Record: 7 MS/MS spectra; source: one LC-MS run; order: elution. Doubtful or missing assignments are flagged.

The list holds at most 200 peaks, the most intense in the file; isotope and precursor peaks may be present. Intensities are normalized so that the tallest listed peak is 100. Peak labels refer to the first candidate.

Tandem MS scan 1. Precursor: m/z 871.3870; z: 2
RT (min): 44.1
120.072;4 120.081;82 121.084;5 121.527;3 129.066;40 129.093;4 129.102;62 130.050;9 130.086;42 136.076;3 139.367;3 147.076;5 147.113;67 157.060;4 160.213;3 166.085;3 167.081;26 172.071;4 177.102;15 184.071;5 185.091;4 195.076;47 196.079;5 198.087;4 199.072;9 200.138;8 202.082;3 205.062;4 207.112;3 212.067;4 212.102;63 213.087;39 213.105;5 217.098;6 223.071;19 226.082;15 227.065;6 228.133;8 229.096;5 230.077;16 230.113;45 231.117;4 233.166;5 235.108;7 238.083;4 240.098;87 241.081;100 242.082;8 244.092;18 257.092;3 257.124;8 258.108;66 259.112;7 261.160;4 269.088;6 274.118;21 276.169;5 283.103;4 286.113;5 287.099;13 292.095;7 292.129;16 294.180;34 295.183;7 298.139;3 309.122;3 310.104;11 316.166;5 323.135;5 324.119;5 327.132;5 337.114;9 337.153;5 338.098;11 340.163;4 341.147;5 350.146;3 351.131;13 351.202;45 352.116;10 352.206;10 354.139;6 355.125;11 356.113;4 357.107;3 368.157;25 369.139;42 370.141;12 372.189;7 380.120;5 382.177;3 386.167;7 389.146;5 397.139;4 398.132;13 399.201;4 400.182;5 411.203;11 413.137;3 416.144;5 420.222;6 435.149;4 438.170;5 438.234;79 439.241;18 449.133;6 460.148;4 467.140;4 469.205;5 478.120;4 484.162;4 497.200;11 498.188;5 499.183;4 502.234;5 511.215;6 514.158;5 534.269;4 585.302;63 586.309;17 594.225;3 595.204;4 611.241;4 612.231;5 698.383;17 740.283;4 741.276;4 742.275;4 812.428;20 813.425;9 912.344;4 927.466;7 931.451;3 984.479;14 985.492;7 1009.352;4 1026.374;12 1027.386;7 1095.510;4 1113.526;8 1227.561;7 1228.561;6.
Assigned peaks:
147.113 y1
294.180 y2
351.202 y3
438.234 y4
585.302 y5
698.383 y6
812.428 y7
984.479 y9
1113.526 y10
1227.561 y11
258.108 b2
386.167 b3
129.102 y1-18
130.086 y1-17
276.169 y2-18
420.222 y4-18
1095.510 y10-18
240.098 b2-18
241.081 b2-17
368.157 b3-18
369.139 b3-17
497.200 b4-18
611.241 b5-18
612.231 b5-17
740.283 b6-18
1026.374 b9-18
230.113 a2
200.138 internal-NI-28
202.082 internal-N[Deamidated]N-28
207.112 internal-FS-28
217.098 internal-FS-18
226.082 internal-EN-18
228.133 internal-NI
230.077 internal-N[Deamidated]N
233.166 internal-IF-28
235.108 internal-FS
244.092 internal-EN
261.160 internal-IF
274.118 internal-FSG-18
287.099 internal-GN[Deamidated]N
292.129 internal-FSG
400.182 internal-GN[Deamidated]NI
120.081 imm. F
121.084 imm. F 13C
231.117 a2 13C
242.082 b2-17 13C
259.112 b2 13C
295.183 y2 13C
352.206 y3 13C
370.141 b3-17 13C
439.241 y4 13C
586.309 y5 13C
813.425 y7 13C
1027.386 b9-18 13C
1228.561 y11 13C
Candidate: QEQENEGN[Deamidated]NIFSGFK
Conf.: strong
Elemental formula: C74H108N20O29
Calculated mass: 1740.7591 Da
Intensity explained: 65%
Measured neutral mass: 1740.759 Da

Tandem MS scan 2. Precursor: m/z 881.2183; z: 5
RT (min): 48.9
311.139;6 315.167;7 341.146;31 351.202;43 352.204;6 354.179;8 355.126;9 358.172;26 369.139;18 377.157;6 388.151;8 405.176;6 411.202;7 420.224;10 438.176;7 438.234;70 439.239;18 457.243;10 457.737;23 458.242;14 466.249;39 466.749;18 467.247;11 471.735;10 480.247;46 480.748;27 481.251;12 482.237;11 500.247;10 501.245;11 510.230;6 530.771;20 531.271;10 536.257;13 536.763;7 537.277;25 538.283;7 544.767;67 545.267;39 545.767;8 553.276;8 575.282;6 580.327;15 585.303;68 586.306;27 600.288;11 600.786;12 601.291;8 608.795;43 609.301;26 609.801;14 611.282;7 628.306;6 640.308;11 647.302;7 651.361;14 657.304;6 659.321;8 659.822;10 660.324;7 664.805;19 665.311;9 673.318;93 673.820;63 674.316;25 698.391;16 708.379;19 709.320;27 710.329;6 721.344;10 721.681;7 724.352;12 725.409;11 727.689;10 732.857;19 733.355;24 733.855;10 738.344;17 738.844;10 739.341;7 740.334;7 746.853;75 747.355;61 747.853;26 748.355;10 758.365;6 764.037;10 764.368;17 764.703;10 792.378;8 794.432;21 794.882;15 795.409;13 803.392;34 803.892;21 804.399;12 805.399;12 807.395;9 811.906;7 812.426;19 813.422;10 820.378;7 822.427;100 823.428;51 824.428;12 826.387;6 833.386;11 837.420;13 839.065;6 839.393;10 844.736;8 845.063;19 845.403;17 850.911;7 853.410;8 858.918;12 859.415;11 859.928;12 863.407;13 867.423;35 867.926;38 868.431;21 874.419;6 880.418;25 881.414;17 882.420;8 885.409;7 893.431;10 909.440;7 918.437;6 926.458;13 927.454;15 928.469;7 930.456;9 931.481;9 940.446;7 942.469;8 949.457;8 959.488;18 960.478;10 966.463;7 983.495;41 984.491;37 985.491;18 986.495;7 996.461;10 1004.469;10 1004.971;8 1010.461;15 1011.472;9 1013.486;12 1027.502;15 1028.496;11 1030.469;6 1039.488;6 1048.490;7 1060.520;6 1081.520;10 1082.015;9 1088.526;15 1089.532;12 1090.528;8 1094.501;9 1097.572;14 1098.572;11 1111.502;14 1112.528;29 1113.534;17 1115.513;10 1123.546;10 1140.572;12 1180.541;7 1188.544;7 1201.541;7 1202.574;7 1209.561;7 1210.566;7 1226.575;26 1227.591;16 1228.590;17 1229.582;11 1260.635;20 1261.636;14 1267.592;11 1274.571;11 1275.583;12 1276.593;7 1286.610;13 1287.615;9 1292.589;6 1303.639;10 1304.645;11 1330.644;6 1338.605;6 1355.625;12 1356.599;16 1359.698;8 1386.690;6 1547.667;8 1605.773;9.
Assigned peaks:
351.202 y3
438.234 y4
585.303 y5
698.391 y6
812.426 y7
983.495 y9
1112.528 y10
1226.575 y11
1355.625 y12
1188.544 y21^2
580.327 b4
651.361 b5
708.379 b6
822.427 b7
959.488 b8
480.247 b8^2
1088.526 b9
544.767 b9^2
608.795 b10^2
673.318 b11^2
746.853 b12^2
1605.773 b13
803.392 b13^2
867.423 b14^2
1081.520 b17^2
721.344 b17^3
764.037 b18^3
1209.561 b19^2
844.736 b21^3
1330.644 b22^2
420.224 y4-18
795.409 y7-17
909.440 y8-17
966.463 y9-17
1338.605 y12-17
1111.502 y20-17^2
805.399 b7-17
942.469 b8-17
471.735 b8-17^2
536.257 b9-17^2
600.288 b10-17^2
664.805 b11-17^2
738.344 b12-17^2
794.882 b13-17^2
858.918 b14-17^2
940.446 b15-17^2
1004.469 b16-17^2
794.432 a7
311.139 internal-FY
405.176 internal-QEF
438.176 internal-GNHE
352.204 y3 13C
439.239 y4 13C
480.748 b8^2 13C
481.251 b8^2 13C2
536.763 b9-17^2 13C
545.267 b9^2 13C
545.767 b9^2 13C2
586.306 y5 13C
600.786 b10-17^2 13C
601.291 b10-17^2 13C2
609.301 b10^2 13C
609.801 b10^2 13C2
665.311 b11-17^2 13C
673.820 b11^2 13C
674.316 b11^2 13C2
721.681 b17^3 13C
738.844 b12-17^2 13C
739.341 b12-17^2 13C2
747.355 b12^2 13C
747.853 b12^2 13C2
748.355 b12^2 13C3
764.368 b18^3 13C
764.703 b18^3 13C2
803.892 b13^2 13C
804.399 b13^2 13C2
823.428 b7 13C
824.428 b7 13C2
845.063 b21^3 13C
845.403 b21^3 13C2
859.415 b14-17^2 13C
867.926 b14^2 13C
868.431 b14^2 13C2
984.491 y9 13C
985.491 y9 13C2
986.495 y9 13C3
1004.971 b16-17^2 13C
1082.015 b17^2 13C
1089.532 b9 13C
1090.528 b9 13C2
1113.534 y10 13C
Candidate: RFYLAGNHEQEFLQYQHQQGGKQEQENEGNNIFSGFK via the M+2 peak
Conf.: strong
Elemental formula: C194H279N57O62
Calculated mass: 4399.0431 Da
Intensity explained: 62%
Measured neutral mass: 4401.055 Da (M+2 peak)

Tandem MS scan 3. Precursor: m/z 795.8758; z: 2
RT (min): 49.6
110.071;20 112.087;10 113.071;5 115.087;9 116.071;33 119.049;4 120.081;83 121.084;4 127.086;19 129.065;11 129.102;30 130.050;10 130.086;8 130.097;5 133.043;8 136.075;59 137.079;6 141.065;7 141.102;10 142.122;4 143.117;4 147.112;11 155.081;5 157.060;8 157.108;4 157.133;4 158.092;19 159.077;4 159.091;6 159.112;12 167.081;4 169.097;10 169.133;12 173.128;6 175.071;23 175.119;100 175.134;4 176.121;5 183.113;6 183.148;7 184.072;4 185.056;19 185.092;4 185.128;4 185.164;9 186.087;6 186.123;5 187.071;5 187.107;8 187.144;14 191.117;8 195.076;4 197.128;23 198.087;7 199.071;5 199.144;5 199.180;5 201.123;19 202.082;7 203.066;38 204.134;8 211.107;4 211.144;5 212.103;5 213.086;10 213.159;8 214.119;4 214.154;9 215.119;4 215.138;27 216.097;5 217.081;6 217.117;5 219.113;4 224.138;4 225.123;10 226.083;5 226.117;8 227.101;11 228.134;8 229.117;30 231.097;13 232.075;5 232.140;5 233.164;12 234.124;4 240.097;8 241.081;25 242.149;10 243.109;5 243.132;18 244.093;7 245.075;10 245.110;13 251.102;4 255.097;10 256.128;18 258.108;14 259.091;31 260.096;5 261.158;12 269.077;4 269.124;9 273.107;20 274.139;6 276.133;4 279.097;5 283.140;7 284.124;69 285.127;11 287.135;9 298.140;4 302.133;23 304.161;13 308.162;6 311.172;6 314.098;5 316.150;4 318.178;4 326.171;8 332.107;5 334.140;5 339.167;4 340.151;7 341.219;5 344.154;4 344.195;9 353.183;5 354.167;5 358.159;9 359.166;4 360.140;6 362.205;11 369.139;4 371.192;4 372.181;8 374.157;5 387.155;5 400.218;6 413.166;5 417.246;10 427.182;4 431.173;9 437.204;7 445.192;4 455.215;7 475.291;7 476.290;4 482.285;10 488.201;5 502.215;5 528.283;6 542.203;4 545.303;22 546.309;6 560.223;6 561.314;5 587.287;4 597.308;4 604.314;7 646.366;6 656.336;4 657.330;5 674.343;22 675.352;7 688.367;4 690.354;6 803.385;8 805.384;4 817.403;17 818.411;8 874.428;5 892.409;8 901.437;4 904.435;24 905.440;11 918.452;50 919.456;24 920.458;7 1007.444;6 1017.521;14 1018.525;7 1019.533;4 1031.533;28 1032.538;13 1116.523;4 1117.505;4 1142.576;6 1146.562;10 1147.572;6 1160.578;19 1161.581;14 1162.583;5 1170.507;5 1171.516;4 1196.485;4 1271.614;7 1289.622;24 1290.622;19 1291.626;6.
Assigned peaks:
175.119 y1
304.161 y2
417.246 y3
545.303 y4
674.343 y5
817.403 y6
918.452 y7
1031.533 y8
1160.578 y9
1289.622 y10
203.066 b2
302.133 b3
431.173 b4
560.223 b5
157.108 y1-18
158.092 y1-17
287.135 y2-17
400.218 y3-17
656.336 y5-18
1142.576 y9-18
1271.614 y10-18
185.056 b2-18
284.124 b3-18
413.166 b4-18
542.203 b5-18
175.071 a2
274.139 a3
298.140 internal-SVE-18
316.150 internal-SVE
340.151 internal-VEE-18
353.183 internal-EQL-18
358.159 internal-VEE
371.192 internal-EQL
374.157 internal-TE[Methyl]E
445.192 internal-SVEE
502.215 internal-TE[Methyl]EQ
112.087 imm. R-17
176.121 y1 13C
285.127 b3-18 13C
359.166 internal-VEE 13C
546.309 y4 13C
675.352 y5 13C
818.411 y6 13C
919.456 y7 13C
920.458 y7 13C2
1032.538 y8 13C
1161.581 y9 13C
1162.583 y9 13C2
1290.622 y10 13C
1291.626 y10 13C2
Candidate: DSVEEITE[Methyl]EQLER
Conf.: strong
Elemental formula: C65H107N17O29
Calculated mass: 1589.7421 Da
Intensity explained: 36%
Measured neutral mass: 1589.737 Da

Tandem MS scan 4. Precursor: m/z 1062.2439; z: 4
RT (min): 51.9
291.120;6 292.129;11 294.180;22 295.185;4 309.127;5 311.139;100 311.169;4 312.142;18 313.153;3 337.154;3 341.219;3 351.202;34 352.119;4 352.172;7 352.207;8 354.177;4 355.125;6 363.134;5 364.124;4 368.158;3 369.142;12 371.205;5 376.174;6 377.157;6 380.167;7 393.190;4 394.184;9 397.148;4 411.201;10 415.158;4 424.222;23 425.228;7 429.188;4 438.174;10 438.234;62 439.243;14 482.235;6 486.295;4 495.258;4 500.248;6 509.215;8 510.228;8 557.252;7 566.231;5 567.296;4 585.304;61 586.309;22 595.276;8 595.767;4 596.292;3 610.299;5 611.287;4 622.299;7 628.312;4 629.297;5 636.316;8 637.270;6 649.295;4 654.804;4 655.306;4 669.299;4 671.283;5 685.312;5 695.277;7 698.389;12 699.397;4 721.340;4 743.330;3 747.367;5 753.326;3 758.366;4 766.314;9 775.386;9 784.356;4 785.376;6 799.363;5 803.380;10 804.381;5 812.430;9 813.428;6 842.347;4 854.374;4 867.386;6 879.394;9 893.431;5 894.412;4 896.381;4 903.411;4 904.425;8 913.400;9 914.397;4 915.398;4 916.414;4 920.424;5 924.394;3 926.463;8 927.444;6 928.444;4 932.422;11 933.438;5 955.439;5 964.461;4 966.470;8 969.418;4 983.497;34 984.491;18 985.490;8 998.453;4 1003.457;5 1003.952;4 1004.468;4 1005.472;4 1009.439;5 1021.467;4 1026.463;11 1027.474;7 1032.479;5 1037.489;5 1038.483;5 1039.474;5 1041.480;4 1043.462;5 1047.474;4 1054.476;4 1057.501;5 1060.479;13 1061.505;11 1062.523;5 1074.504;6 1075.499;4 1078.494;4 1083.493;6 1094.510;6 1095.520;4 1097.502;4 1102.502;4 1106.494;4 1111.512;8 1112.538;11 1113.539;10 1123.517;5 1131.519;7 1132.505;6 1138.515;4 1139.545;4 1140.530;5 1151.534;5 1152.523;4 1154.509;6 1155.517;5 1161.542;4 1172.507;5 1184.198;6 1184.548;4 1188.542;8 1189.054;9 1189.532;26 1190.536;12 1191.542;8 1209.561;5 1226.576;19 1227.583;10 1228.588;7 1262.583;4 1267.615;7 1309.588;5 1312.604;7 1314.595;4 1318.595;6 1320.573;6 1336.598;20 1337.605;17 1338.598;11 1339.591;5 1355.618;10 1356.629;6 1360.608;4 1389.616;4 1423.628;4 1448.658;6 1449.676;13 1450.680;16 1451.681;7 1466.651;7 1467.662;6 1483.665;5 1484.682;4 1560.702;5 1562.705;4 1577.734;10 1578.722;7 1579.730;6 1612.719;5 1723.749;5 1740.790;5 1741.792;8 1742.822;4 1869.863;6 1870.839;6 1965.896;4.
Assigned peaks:
294.180 y2
351.202 y3
438.234 y4
585.304 y5
698.389 y6
812.430 y7
926.463 y8
983.497 y9
1112.538 y10
1226.576 y11
1355.618 y12
1483.665 y13
1612.719 y14
311.139 b2
424.222 b3
495.258 b4
803.380 b7
932.422 b8
1060.479 b9
1189.532 b10
1336.598 b11
1449.676 b12
1577.734 b13
1740.790 b14
1003.457 b16^2
1131.519 b18^2
1188.542 b20^2
567.296 y5-18
966.470 y9-17
1209.561 y11-17
1466.651 y13-17
1965.896 y18-17
1047.474 y19-17^2
1111.512 y20-17^2
1389.616 y24-17^2
649.295 b6-17
785.376 b7-18
393.190 b7-18^2
915.398 b8-17
1043.462 b9-17
1172.507 b10-17
1318.595 b11-18
1560.702 b13-17
775.386 a7
904.425 a8
292.129 internal-QY
309.127 internal-GNH
371.205 internal-QGGK
380.167 internal-AGNH
394.184 internal-QHQ
415.158 internal-NEGN
429.188 internal-YQH
438.174 internal-GNHE
295.185 y2 13C
312.142 b2 13C
352.207 y3 13C
425.228 b3 13C
586.309 y5 13C
699.397 y6 13C
804.381 b7 13C
813.428 y7 13C
1003.952 b16^2 13C
1113.539 y10 13C
1189.054 b20^2 13C
1190.536 b10 13C
1191.542 b10 13C2
1227.583 y11 13C
1228.588 y11 13C2
1337.605 b11 13C
1338.598 b11 13C2
1339.591 b11 13C3
1356.629 y12 13C
1450.680 b12 13C
1451.681 b12 13C2
1467.662 y13-17 13C
1741.792 b14 13C
Candidate: FYLAGNHEQEFLQYQHQQGGKQEQENEGNNIFSGFK via the M+2 peak
Conf.: very strong
Elemental formula: C188H267N53O61
Calculated mass: 4242.9420 Da
Intensity explained: 58%
Measured neutral mass: 4244.946 Da (M+2 peak)

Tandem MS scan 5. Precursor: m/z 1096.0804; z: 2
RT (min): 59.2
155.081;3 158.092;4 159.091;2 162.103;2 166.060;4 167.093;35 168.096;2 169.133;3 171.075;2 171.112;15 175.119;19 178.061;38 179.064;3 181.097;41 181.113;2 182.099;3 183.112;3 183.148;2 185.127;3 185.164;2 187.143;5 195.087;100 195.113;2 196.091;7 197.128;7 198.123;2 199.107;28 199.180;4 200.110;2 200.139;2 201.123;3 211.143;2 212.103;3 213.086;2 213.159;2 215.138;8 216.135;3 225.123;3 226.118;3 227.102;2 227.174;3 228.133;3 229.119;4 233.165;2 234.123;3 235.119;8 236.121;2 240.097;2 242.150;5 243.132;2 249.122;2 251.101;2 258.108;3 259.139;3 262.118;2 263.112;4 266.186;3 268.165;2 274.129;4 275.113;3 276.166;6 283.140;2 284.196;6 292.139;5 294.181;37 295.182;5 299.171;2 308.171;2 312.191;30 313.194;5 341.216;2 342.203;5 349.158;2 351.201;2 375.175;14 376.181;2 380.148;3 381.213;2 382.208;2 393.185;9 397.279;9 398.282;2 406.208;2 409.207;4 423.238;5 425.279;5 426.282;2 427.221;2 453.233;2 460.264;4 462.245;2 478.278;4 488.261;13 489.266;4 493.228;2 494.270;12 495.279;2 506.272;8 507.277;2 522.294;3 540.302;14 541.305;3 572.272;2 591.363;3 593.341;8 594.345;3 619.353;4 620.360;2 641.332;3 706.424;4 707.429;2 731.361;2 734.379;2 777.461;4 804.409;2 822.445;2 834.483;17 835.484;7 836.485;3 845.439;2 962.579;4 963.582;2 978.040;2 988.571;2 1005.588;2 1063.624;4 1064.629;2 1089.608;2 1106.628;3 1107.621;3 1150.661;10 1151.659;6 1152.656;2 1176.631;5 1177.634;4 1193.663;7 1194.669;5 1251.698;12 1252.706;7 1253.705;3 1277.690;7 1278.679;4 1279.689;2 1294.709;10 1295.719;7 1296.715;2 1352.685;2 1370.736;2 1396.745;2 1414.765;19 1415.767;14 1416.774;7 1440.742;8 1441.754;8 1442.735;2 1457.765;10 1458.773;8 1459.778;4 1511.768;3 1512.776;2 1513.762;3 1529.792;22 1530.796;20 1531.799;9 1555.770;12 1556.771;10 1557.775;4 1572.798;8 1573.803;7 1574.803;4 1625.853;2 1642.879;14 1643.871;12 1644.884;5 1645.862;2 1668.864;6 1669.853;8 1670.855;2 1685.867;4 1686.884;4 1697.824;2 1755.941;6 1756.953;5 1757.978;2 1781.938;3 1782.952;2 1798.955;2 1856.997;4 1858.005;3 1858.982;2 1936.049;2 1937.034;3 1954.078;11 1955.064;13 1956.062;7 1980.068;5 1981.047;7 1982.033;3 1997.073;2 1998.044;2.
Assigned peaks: no assignments
Candidate: unidentified
Measured neutral mass: 2190.146 Da

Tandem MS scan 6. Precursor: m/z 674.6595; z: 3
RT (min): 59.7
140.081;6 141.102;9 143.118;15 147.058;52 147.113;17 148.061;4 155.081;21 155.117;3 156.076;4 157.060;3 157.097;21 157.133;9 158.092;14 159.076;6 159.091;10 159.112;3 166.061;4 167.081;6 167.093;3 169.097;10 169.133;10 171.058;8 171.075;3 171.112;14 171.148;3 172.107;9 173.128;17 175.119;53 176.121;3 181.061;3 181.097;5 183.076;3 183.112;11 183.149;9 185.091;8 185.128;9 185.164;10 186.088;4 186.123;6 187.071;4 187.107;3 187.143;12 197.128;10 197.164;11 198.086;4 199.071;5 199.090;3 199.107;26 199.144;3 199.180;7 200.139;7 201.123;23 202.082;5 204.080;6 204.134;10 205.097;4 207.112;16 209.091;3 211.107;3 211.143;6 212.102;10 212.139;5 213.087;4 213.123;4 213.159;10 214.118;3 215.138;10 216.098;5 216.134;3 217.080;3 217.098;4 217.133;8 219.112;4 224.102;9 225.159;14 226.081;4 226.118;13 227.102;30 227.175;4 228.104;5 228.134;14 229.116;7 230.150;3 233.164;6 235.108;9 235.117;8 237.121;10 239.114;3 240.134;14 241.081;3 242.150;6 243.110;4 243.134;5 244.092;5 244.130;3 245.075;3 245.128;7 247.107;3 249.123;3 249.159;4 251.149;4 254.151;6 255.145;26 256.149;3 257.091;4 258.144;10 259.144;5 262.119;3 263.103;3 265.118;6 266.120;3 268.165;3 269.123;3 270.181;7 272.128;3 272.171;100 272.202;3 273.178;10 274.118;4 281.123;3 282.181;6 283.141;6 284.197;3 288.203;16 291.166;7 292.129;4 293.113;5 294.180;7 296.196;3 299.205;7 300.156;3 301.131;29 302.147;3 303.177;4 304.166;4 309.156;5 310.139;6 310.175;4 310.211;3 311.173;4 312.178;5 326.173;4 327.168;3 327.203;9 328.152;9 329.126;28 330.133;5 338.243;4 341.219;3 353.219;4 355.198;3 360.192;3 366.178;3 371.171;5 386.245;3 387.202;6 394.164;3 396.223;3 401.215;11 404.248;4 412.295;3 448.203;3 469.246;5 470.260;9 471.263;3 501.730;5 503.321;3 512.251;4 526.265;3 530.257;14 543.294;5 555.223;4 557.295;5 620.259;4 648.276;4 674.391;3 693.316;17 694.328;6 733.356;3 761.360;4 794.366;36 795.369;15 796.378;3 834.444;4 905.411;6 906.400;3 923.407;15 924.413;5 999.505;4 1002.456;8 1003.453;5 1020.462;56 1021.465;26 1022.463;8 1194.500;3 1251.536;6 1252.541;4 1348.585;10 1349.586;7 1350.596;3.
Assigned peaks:
175.119 y1
272.171 y2
401.215 y3
530.257 y4
693.316 y5
794.366 y6
923.407 y7
1020.462 y8
1194.500 y9
1251.536 y10
1348.585 y11
157.097 b2
270.181 b3
327.203 b4
158.092 y1-17
255.145 y2-17
512.251 y4-18
1002.456 y8-18
501.730 y8-18^2
299.205 a4
240.134 internal-GLS-18
258.144 internal-GLS
284.197 internal-LGL
310.139 internal-PET-18
328.152 internal-PET
329.126 internal-PGC[Propionamide]
394.164 internal-ETY
555.223 internal-PGC[Propionamide]PE
620.259 internal-PETYE
176.121 y1 13C
256.149 y2-17 13C
330.133 internal-PGC[Propionamide] 13C
795.369 y6 13C
796.378 y6 13C2
924.413 y7 13C
1003.453 y8-18 13C
1021.465 y8 13C
1022.463 y8 13C2
1252.541 y10 13C
1349.586 y11 13C
1350.596 y11 13C2
Candidate: GVLGLSFPGC[Propionamide]PETYEEPR
Conf.: moderate
Measured neutral mass: 2020.957 Da

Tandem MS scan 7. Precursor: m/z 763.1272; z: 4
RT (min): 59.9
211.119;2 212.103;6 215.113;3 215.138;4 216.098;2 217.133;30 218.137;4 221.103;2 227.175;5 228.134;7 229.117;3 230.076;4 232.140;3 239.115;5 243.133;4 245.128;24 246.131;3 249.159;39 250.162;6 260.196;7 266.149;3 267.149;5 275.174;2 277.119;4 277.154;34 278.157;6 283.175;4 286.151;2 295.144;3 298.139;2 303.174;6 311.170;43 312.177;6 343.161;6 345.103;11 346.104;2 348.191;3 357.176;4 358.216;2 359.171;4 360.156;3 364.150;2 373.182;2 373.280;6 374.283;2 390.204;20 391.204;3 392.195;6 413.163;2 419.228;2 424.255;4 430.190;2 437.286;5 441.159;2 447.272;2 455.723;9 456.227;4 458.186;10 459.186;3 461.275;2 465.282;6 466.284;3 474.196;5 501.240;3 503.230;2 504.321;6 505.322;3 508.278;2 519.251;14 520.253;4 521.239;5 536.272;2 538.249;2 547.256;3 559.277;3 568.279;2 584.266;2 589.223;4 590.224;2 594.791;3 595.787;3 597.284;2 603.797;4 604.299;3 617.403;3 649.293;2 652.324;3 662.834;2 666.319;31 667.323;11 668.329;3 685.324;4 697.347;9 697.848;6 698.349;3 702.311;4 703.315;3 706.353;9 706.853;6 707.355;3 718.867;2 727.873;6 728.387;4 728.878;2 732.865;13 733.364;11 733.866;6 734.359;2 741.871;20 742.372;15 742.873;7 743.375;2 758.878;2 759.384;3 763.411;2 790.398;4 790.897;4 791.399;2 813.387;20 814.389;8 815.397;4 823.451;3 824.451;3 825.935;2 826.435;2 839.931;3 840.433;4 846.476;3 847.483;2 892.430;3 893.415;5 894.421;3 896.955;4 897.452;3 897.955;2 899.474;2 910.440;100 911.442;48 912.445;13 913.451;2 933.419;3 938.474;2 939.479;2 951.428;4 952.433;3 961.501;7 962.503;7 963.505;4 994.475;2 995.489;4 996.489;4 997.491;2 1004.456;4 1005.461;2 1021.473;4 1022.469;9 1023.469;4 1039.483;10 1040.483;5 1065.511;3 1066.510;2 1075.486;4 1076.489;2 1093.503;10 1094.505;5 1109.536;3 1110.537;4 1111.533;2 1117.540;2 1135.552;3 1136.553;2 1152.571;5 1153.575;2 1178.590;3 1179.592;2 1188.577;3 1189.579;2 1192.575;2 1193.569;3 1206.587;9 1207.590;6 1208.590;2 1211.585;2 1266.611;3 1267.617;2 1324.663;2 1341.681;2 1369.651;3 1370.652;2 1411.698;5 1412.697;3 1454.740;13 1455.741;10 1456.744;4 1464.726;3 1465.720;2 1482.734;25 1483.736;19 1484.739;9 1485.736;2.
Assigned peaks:
232.140 y2
303.174 y3
519.251 y5
666.319 y6
813.387 y7
910.440 y8
455.723 y8^2
1039.483 y9
1152.571 y10
1266.611 y11
277.154 b2
461.275 b4
215.113 y2-17
286.151 y3-17
373.182 y4-17
501.240 y5-18
649.293 y6-17
893.415 y8-17
1021.473 y9-18
568.279 y10-17^2
1110.537 b21-17^2
249.159 a2
215.138 internal-LE-28
216.098 internal-GSA
217.133 internal-PF-28
228.134 internal-NL
243.133 internal-LE
245.128 internal-PF
267.149 internal-FF-28
277.119 internal-FE
295.144 internal-FF
311.170 internal-PVN
348.191 internal-YIA
357.176 internal-NLE
364.150 internal-FES
392.195 internal-PFF
419.228 internal-YIAA
424.255 internal-PVNL
521.239 internal-EPFF
218.137 internal-PF-28 13C
246.131 internal-PF 13C
250.162 a2 13C
278.157 b2 13C
312.177 internal-PVN 13C
456.227 y8^2 13C
520.253 y5 13C
667.323 y6 13C
668.329 y6 13C2
814.389 y7 13C
815.397 y7 13C2
894.421 y8-17 13C
911.442 y8 13C
912.445 y8 13C2
913.451 y8 13C3
1040.483 y9 13C
1153.575 y10 13C
1267.617 y11 13C
Candidate: LYIAAFH[Carbamidomethyl]MPPSSGSAPVNLEPFFESAGR
Conf.: very weak
Other candidates: LYIAAFHM[Carbamidomethyl]PPSSGSAPVNLEPFFESAGR - very weak
Measured neutral mass: 3048.480 Da

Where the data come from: Digestion enzyme: trypsin. How were the ions fragmented? By HCD.